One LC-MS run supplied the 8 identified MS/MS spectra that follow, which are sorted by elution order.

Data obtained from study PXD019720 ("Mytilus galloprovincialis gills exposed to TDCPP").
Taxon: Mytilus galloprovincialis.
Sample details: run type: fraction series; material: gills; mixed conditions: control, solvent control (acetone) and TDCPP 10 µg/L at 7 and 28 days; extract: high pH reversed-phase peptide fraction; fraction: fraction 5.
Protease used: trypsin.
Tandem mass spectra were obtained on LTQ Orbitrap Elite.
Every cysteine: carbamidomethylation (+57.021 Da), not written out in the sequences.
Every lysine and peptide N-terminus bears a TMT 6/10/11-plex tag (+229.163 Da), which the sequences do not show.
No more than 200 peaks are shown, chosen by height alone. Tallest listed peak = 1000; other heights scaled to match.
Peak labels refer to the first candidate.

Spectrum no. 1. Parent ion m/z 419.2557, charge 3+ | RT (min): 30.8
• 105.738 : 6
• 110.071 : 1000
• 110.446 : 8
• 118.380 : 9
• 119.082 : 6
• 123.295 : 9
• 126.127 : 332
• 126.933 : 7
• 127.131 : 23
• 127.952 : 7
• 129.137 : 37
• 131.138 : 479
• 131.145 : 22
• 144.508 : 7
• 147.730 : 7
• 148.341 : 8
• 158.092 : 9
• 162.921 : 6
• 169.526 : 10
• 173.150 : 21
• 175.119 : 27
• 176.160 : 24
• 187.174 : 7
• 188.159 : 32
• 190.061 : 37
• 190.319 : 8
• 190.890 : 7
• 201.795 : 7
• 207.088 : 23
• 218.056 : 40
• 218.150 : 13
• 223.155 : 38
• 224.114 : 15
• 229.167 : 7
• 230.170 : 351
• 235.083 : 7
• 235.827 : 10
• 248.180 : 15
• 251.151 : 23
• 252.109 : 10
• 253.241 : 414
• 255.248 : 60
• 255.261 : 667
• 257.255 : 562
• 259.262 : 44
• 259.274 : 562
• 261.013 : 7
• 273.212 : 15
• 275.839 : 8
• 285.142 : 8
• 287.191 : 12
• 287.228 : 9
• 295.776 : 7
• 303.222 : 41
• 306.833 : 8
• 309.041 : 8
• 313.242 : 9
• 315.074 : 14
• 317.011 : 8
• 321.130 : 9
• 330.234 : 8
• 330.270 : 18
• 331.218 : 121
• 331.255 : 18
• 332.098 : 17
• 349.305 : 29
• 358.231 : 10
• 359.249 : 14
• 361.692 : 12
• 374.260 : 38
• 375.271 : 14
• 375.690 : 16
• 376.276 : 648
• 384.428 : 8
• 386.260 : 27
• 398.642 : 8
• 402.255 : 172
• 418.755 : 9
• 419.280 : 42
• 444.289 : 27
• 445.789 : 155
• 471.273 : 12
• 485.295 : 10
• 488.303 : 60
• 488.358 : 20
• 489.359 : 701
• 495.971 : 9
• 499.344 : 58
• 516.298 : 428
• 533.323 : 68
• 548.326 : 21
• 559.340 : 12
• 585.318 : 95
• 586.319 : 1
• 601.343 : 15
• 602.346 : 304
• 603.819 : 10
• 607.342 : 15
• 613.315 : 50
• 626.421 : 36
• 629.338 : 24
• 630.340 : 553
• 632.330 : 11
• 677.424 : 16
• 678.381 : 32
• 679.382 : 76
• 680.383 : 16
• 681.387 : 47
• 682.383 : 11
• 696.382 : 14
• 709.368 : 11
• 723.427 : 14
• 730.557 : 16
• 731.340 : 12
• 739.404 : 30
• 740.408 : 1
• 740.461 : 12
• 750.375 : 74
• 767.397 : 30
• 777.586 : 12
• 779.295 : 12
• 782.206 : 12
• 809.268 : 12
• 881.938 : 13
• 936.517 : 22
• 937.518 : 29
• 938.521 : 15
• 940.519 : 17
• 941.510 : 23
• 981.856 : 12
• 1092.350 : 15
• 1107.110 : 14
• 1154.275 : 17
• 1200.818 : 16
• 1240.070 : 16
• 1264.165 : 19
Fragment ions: 376.28 (y_1), 489.36 (y_2), 626.42 (y_3), 740.46 (y_4), 331.22 (b_1), 402.26 (b_2), 516.30 (b_3), 630.34 (b_4), 767.40 (b_5), 359.25 (y_1-NH3), 613.32 (b_4-NH3), 750.38 (b_5-NH3), 375.69 (b_5-NH3^2), 303.22 (a_1), 374.26 (a_2), 488.30 (a_3), 602.35 (a_4), 739.40 (a_5), 223.16 (int(HL-CO)), 224.11 (int(NH-CO)), 251.15 (int(HL)), 252.11 (int(NH)), 110.07 (immonium H), 230.17 (whole tag), 126.13 (reporter ion), 127.13 (reporter ion), 129.14 (reporter ion), 131.14 (reporter ion), 131.15 (reporter ion), 740.41 (a_5 13C)
Shortlist: {"TANNHLK": 0.99}

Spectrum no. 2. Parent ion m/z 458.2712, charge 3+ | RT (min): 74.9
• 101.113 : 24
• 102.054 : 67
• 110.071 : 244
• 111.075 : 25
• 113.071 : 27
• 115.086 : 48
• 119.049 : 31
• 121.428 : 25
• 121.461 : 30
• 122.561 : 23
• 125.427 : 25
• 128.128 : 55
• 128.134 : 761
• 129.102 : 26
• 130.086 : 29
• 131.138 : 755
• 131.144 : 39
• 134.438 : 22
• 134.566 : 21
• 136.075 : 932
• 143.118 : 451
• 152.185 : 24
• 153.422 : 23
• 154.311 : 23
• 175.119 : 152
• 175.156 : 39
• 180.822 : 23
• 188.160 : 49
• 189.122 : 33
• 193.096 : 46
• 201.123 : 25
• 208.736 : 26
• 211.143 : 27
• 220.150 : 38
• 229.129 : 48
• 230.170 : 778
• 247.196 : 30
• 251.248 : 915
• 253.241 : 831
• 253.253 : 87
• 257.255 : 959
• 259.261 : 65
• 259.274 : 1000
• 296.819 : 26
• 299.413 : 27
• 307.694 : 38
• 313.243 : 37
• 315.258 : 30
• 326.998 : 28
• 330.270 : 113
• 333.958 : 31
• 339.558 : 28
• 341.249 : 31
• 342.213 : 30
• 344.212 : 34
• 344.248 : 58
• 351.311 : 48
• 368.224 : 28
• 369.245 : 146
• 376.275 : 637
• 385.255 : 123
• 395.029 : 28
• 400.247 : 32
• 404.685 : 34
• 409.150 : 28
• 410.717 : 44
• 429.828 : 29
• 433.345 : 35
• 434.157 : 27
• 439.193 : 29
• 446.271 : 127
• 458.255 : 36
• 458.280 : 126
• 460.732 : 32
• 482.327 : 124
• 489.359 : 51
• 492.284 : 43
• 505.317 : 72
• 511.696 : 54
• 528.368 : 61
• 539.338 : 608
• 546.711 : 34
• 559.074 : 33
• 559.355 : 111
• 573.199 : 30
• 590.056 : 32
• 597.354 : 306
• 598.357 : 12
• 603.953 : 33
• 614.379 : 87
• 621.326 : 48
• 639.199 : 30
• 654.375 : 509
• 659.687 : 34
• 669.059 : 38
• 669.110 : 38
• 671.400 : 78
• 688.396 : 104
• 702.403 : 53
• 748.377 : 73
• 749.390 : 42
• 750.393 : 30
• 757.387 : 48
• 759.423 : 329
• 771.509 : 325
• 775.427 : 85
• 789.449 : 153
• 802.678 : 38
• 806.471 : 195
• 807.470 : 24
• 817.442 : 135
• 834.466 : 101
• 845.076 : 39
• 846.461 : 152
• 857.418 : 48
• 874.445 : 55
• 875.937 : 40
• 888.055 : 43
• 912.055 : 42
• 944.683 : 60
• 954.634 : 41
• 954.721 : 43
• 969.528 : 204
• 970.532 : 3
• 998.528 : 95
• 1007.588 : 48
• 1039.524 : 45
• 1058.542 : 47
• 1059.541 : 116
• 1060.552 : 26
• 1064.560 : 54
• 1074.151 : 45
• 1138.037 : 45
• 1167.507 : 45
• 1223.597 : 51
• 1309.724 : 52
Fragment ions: 376.28 (y_1), 539.34 (y_2), 702.40 (y_3), 759.42 (y_4), 874.45 (y_5), 614.38 (b_3), 307.69 (b_3^2), 671.40 (b_4), 834.47 (b_5), 857.42 (y_5-NH3), 969.53 (y_6-H2O), 482.33 (b_2-NH3), 597.35 (b_3-NH3), 654.38 (b_4-NH3), 817.44 (b_5-NH3), 806.47 (a_5), 136.08 (immonium Y), 230.17 (whole tag), 128.13 (reporter ion), 128.13 (reporter ion), 131.14 (reporter ion), 131.14 (reporter ion), 598.36 (b_3-NH3 13C), 807.47 (a_5 13C), 970.53 (y_6-H2O 13C)
Shortlist: {"RLDGYYK": 0.99}

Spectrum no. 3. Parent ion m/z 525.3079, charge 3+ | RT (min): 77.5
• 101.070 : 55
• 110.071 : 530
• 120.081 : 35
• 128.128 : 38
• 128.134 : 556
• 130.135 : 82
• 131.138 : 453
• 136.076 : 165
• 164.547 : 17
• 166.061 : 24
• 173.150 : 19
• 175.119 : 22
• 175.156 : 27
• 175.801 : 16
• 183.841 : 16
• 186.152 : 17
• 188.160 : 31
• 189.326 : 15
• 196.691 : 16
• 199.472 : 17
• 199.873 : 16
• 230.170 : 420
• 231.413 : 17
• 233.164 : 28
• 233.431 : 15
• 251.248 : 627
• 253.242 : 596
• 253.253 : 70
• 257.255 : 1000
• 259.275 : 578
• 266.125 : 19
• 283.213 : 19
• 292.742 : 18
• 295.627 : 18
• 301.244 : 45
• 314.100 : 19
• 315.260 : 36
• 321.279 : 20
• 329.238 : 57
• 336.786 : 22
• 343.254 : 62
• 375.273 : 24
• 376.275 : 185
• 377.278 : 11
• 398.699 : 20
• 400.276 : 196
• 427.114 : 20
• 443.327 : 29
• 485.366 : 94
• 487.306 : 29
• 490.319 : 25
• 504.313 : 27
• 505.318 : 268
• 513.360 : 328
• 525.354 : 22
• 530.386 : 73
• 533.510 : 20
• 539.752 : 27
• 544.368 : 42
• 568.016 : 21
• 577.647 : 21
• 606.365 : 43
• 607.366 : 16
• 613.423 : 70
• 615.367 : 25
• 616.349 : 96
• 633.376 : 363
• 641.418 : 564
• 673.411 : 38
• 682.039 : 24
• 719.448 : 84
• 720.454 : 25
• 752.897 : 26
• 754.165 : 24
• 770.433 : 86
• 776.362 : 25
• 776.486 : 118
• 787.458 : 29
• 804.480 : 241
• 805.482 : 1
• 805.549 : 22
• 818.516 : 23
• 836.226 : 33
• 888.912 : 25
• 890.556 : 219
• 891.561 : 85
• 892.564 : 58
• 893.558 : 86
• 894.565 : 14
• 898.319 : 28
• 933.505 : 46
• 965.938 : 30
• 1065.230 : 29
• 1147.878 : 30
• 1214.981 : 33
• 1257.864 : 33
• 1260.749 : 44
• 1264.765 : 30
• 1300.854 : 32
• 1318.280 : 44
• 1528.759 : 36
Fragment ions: 376.28 (y_1), 505.32 (y_2), 633.38 (y_3), 770.43 (y_4), 933.51 (y_5), 343.25 (b_1), 400.28 (b_2), 513.36 (b_3), 641.42 (b_4), 804.48 (b_5), 487.31 (y_2-H2O), 615.37 (y_3-H2O), 616.35 (y_3-NH3), 787.46 (b_5-NH3), 315.26 (a_1), 485.37 (a_3), 613.42 (a_4), 776.49 (a_5), 101.07 (immonium Q), 110.07 (immonium H), 136.08 (immonium Y), 230.17 (whole tag), 128.13 (reporter ion), 128.13 (reporter ion), 130.14 (reporter ion), 131.14 (reporter ion), 377.28 (y_1 13C), 805.48 (b_5 13C)
Shortlist: {"LGIQYHQEK": 0.99}

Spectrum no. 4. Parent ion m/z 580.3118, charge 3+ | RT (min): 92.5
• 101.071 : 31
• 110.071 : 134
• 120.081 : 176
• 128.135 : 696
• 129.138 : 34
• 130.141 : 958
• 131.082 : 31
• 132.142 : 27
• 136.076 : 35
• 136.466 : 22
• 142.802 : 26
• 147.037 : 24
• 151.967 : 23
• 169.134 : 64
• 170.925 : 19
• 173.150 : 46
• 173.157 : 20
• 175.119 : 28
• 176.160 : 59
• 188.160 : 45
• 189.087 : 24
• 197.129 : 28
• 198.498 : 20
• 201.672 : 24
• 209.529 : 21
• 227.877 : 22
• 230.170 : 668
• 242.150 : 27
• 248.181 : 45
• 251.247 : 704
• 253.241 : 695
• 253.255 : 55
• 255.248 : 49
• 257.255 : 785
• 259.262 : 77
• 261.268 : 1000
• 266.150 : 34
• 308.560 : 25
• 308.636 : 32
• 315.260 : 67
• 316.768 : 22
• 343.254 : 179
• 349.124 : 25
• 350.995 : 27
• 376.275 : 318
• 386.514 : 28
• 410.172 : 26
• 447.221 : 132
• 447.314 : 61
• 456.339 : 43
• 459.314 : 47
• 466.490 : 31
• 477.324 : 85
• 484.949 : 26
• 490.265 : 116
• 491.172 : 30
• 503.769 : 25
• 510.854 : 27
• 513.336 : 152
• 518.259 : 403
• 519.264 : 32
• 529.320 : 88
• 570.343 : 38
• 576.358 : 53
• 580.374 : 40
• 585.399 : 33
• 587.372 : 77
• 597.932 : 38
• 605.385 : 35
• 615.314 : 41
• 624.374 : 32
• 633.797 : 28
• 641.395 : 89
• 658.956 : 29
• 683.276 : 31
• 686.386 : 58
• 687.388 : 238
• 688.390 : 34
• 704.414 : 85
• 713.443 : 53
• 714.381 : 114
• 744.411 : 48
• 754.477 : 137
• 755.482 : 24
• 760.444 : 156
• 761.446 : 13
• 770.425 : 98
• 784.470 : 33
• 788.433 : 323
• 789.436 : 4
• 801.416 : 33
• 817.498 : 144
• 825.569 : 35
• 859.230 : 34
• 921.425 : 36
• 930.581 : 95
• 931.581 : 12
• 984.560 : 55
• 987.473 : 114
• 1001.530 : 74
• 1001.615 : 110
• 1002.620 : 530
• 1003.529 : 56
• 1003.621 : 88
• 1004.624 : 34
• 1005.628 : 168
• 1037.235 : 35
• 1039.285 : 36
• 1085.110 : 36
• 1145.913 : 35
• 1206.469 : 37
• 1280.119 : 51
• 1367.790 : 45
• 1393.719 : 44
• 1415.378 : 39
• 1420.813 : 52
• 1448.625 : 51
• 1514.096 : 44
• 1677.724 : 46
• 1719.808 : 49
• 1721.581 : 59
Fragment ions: 376.28 (y_1), 477.32 (y_2), 605.39 (y_3), 447.22 (b_2), 518.26 (b_3), 615.31 (b_4), 714.38 (b_5), 801.42 (b_6), 987.47 (b_8), 459.31 (y_2-H2O), 587.37 (y_3-H2O), 490.27 (a_3), 686.39 (a_5), 101.07 (immonium Q), 120.08 (immonium F), 230.17 (whole tag), 128.14 (reporter ion), 129.14 (reporter ion), 130.14 (reporter ion), 519.26 (b_3 13C)
Shortlist: {"GCAPVSEGFQTK": 0.99}
Probably co-isolated: LADTGTPVLQHK (3+, m/z 580.01): 513.34 (y_2), 529.32 (b_3), 641.40 (y_3), 687.39 (b_5), 754.48 (y_4), 788.43 (b_6), 984.56 (b_8)

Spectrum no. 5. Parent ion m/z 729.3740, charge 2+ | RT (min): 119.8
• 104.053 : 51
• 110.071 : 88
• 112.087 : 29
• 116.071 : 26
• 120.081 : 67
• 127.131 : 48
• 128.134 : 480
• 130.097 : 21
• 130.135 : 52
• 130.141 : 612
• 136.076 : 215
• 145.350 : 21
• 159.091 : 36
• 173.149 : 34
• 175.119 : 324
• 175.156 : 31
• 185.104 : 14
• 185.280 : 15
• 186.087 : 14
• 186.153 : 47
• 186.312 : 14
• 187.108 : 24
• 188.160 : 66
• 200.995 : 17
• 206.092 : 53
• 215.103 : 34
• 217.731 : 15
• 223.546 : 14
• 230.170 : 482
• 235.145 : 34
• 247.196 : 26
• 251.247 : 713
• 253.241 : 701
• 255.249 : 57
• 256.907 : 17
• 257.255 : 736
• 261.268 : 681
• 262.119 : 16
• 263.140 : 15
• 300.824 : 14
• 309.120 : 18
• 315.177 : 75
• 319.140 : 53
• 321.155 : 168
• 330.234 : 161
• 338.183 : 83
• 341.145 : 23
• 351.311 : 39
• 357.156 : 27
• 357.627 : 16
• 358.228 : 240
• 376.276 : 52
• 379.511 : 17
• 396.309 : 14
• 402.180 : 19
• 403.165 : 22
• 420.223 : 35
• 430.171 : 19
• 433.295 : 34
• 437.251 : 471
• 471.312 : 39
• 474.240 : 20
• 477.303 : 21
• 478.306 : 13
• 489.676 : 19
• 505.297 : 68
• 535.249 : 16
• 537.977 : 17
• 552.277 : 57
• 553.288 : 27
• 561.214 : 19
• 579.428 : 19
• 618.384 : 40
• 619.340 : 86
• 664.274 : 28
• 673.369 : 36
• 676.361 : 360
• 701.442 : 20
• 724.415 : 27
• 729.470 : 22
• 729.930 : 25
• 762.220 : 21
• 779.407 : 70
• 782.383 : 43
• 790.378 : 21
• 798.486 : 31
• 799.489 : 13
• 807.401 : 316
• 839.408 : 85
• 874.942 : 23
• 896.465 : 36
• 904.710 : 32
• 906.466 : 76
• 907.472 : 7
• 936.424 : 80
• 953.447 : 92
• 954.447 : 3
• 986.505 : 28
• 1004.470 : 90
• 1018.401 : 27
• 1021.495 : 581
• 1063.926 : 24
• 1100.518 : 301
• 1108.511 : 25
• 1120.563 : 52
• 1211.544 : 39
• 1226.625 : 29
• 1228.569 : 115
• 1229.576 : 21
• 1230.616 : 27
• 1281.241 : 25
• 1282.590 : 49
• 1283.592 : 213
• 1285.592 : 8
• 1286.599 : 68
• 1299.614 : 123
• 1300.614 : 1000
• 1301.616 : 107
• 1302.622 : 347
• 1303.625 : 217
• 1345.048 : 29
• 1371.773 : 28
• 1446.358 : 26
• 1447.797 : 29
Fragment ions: 175.12 (y_1), 338.18 (y_2), 437.25 (y_3), 552.28 (y_4), 782.38 (y_6), 839.41 (y_7), 953.45 (y_8), 1100.52 (y_9), 358.23 (b_1), 505.30 (b_2), 619.34 (b_3), 676.36 (b_4), 807.40 (b_5), 906.47 (b_6), 1021.50 (b_7), 1120.56 (b_8), 321.16 (y_2-NH3), 420.22 (y_3-NH3), 535.25 (y_4-NH3), 936.42 (y_8-NH3), 790.38 (b_5-NH3), 1004.47 (b_7-NH3), 330.23 (a_1), 477.30 (a_2), 779.41 (a_5), 319.14 (int(FNG)), 402.18 (int(NGMV)), 403.17 (int(GMVD)), 104.05 (immonium M), 112.09 (immonium R-NH3), 120.08 (immonium F), 136.08 (immonium Y), 230.17 (whole tag), 127.13 (reporter ion), 128.13 (reporter ion), 130.14 (reporter ion), 130.14 (reporter ion), 478.31 (a_2 13C), 907.47 (b_6 13C), 954.45 (y_8 13C)
Shortlist: {"QFNGMVDVYR": 0.99}

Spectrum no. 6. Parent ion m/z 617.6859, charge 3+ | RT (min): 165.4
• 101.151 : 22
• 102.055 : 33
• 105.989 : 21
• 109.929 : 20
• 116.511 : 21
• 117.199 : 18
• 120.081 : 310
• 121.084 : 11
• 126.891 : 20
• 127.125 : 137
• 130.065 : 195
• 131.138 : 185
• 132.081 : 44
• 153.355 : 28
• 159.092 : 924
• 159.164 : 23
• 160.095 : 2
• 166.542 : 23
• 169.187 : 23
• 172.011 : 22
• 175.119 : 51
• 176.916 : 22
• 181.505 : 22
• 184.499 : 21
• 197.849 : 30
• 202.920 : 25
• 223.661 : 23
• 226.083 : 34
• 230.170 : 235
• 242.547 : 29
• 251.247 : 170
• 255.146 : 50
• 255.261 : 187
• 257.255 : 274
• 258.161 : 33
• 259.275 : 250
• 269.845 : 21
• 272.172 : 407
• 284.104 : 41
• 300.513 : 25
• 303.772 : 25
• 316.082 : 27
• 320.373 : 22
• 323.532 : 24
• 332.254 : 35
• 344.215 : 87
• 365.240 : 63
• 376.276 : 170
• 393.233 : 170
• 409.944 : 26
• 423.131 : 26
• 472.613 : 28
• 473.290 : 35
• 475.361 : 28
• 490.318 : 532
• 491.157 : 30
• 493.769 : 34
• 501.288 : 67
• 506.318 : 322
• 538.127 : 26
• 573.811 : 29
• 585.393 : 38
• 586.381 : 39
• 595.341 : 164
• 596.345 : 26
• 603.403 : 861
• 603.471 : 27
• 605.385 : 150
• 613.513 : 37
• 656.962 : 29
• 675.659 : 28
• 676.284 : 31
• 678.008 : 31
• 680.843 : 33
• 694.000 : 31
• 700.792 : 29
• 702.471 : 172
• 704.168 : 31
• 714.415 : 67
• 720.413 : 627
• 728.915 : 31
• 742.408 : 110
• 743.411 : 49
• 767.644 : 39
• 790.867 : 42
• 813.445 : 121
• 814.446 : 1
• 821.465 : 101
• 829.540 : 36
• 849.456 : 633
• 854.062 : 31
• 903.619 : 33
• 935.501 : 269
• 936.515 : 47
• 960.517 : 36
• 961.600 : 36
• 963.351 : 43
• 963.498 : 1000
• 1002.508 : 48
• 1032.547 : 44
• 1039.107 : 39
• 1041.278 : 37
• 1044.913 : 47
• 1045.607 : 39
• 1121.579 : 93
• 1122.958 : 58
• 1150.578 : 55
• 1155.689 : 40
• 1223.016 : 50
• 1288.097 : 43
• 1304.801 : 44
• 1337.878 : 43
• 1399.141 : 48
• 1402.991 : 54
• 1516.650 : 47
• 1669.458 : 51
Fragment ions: 376.28 (y_1), 490.32 (y_2), 603.40 (y_3), 702.47 (y_4), 393.23 (b_1), 506.32 (b_2), 605.39 (b_3), 720.41 (b_4), 849.46 (b_5), 963.50 (b_6), 473.29 (y_2-NH3), 585.39 (y_3-H2O), 586.38 (y_3-NH3), 365.24 (a_1), 821.47 (a_5), 935.50 (a_6), 102.06 (immonium E), 159.09 (immonium W), 230.17 (whole tag), 127.13 (reporter ion), 131.14 (reporter ion), 160.10 (immonium W 13C)
Shortlist: {"YIVDENWVINK": 0.99}
Probably co-isolated: NPPGFAFVEFQDPR (3+, m/z 617.32): 175.12 (y_1), 272.17 (y_2), 595.34 (b_4), 742.41 (b_5), 813.45 (b_6), 960.52 (b_7)

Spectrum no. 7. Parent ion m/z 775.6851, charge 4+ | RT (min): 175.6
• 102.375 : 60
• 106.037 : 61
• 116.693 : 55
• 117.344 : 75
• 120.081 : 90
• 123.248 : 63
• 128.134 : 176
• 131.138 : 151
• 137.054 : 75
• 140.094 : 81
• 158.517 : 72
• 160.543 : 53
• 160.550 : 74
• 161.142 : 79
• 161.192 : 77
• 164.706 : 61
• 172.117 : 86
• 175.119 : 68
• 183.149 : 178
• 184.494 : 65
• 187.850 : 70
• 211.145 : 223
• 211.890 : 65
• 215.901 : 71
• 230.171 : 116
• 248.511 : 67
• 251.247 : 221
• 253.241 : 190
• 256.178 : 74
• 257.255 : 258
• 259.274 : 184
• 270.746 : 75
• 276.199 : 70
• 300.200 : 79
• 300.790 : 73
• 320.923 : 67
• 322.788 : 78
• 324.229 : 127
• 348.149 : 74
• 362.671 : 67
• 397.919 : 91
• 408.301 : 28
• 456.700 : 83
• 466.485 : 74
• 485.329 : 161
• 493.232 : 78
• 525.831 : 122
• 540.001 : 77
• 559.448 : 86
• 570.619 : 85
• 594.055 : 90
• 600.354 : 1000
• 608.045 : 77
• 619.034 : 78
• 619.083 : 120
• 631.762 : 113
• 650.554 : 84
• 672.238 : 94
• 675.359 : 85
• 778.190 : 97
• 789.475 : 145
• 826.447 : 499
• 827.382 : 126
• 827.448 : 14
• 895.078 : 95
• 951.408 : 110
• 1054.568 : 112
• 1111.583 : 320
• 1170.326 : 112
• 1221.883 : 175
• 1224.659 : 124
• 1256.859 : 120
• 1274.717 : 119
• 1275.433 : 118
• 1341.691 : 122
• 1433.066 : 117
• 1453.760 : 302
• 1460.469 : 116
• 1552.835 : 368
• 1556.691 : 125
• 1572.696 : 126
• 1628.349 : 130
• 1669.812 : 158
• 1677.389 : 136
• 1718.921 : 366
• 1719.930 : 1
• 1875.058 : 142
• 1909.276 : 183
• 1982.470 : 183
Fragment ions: 175.12 (y_1), 789.48 (y_5), 1453.76 (y_11), 1552.84 (y_12), 485.33 (b_3), 600.35 (b_4), 826.45 (b_6), 1054.57 (b_8), 1111.58 (b_9), 1224.66 (b_10), 324.23 (int(LPL)), 230.17 (whole tag), 128.13 (reporter ion), 131.14 (reporter ion), 827.45 (b_6 13C)
Shortlist: {"ALADPELDGLPLLVLGNHQDKEGAR": 0.90}

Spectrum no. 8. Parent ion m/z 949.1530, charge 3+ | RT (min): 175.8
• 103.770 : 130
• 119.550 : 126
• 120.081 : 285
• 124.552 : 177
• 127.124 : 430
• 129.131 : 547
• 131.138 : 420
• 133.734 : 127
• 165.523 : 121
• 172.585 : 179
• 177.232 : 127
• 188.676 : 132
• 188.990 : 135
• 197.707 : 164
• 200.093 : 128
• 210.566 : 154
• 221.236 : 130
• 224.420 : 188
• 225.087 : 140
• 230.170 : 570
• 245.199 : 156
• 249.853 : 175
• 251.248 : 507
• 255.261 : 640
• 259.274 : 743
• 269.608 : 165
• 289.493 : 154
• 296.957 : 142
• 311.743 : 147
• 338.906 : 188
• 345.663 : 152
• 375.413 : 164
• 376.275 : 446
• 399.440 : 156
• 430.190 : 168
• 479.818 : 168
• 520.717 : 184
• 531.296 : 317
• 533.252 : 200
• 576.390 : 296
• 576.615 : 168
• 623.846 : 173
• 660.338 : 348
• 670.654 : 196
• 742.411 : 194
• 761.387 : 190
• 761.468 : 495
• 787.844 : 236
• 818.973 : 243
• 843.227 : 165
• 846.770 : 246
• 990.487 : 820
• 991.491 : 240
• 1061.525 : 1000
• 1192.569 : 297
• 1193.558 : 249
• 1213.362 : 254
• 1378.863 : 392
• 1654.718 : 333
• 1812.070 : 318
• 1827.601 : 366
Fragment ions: 376.28 (y_1), 576.39 (y_3), 761.47 (y_5), 531.30 (b_3), 660.34 (b_4), 761.39 (b_5), 990.49 (b_7), 1061.53 (b_8), 1192.57 (b_9), 623.85 (y_9-NH3^2), 120.08 (immonium F), 230.17 (whole tag), 127.12 (reporter ion), 129.13 (reporter ion), 131.14 (reporter ion), 991.49 (b_7 13C)
Shortlist: {"SVDETTQAMAFDGINFQGQSLK": 0.90}